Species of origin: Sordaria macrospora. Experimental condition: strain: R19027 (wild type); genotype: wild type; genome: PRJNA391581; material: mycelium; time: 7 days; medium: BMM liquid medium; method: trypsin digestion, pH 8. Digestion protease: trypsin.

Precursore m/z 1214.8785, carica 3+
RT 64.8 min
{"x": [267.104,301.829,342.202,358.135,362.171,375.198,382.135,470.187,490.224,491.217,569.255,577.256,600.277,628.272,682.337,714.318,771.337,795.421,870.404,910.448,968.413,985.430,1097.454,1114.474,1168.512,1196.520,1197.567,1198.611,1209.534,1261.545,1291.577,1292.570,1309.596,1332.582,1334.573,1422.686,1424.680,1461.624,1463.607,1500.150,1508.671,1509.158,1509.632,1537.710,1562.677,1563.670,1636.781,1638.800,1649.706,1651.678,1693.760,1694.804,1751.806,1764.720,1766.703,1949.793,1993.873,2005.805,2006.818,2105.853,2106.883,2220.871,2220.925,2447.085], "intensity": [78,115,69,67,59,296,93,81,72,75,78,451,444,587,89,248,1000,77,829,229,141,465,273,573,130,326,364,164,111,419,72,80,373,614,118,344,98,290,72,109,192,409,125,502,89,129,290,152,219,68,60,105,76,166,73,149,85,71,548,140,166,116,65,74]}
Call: FVDEHPGGEEVLLDVGGQDSTEAFEDVGHSDEAR
ID confidence: high
Error: +2.9 ppm | Matched intensity: 75% | Bond coverage: 25 of 33 | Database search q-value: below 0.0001 | Source protein: Cytochrome b5 heme-binding domain-containing protein (SMACR_06333, A0A8S9A207) | Measured neutral mass: 3641.614 Da | Residues whose order the peaks leave open: F1-D3, P6-E9, G17-Q18, E32-R34
Interpreted peaks:
342.202,EVL internal
358.135,GGQD internal
362.171,b3
375.198,y3
382.135,DEH internal
470.187,PGGEE internal
490.224,y4
491.217,b4
569.255,PGGEEV internal
577.256,y5
600.277,a5
628.272,b5
714.318,y6
771.337,y7
870.404,y8
968.413,b9
985.430,y9
1097.454,b10
1114.474,y10
1196.520,b11
1261.545,y11
1291.577,b12-H2O
1292.570,b12-H2O isotope
1309.596,b12
1332.582,y12
1422.686,b13
1461.624,y13
1537.710,b14
1562.677,y14
1563.670,y14 isotope
1636.781,b15
1649.706,y15
1764.720,y16
1949.793,y18
2006.818,y19
2220.925,y21
2447.085,y23